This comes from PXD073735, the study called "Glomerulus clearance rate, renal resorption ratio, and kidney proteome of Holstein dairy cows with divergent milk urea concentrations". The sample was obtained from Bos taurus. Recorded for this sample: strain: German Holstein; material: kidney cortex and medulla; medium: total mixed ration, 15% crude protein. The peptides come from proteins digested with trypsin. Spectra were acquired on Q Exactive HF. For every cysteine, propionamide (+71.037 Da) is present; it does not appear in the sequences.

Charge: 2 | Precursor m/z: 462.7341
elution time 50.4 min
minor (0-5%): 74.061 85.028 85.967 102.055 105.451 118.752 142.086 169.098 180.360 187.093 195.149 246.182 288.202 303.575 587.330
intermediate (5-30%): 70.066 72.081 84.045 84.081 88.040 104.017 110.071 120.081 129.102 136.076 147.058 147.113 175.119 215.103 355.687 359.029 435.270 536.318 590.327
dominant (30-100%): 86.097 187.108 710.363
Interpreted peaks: y1 = 175.119, y2 = 288.202, y3 = 435.270, y4 = 536.318, y5 = 710.363, y5^2 = 355.687, b2 = 215.103, a1 = 88.040, a2 = 187.108, V immonium = 72.081, T immonium = 74.061, L/I immonium = 86.097, F immonium = 120.081
Best match: DVCTFLR 0.99
Modifications: only the fixed ones
Formula: C40H65N11O12S
Theoretical neutral mass: 923.4535 Da
Measured neutral mass: 923.454 Da
Residues the ladder does not order: D1-V2